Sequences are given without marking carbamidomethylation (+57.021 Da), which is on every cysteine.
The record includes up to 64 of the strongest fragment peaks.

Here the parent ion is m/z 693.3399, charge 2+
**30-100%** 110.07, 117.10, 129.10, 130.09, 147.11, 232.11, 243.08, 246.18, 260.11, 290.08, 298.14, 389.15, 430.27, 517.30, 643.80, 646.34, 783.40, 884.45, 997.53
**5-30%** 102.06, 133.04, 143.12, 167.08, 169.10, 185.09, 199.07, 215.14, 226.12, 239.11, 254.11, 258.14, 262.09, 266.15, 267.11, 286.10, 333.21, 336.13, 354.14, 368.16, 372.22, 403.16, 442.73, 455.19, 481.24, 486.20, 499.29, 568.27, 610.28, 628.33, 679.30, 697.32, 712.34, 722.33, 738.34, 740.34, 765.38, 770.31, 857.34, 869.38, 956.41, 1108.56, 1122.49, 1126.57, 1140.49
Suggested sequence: VCEITHESPSVK
Estimated probability: 0.99
Other candidates: none close
Modifications: only the fixed ones | Chemical formula: C58H96N16O21S | Calculated monoisotopic mass: 1384.6657 Da | Share of listed intensity explained: 79% | Bonds covered: 11 of 11 | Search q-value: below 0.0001 | Species: Mus musculus | Residues the ladder does not order: none
Marked peaks: E immonium = 102.06, H immonium = 110.07, y1-H2O = 129.10, y1-NH3 = 130.09, C(cam) immonium = 133.04, y1 = 147.11, internal SP-H2O = 167.08, internal SP = 185.09, internal IT = 215.14, a2 = 232.11, internal TH = 239.11, y2 = 246.18, b2 = 260.11, internal CE-CO = 262.09, internal HE = 267.11, internal CE = 290.08, y3 = 333.21, internal HES-H2O = 336.13, internal HES = 354.14, internal THE = 368.16, b3 = 389.15, internal CEI = 403.16, y4 = 430.27, y8++ = 442.73, internal THES = 455.19, internal EITH = 481.24, y5-H2O = 499.29, y5 = 517.30, y6-H2O = 628.33, y11++ = 643.80, y6 = 646.34, a6 = 712.34, b6-H2O = 722.33, b6 = 740.34, y7-H2O = 765.38, y7 = 783.40, b7 = 869.38, y8 = 884.45, b8 = 956.41, y9 = 997.53, y10-H2O = 1108.56, b10-H2O = 1122.49, y10 = 1126.57, b10 = 1140.49

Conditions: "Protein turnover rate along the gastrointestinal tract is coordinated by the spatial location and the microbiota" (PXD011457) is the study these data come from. The sample derives from Mus musculus. Conditions of this sample: fraction: SAX fraction pH 11. Proteins were digested with trypsin. The method of fragmentation was HCD.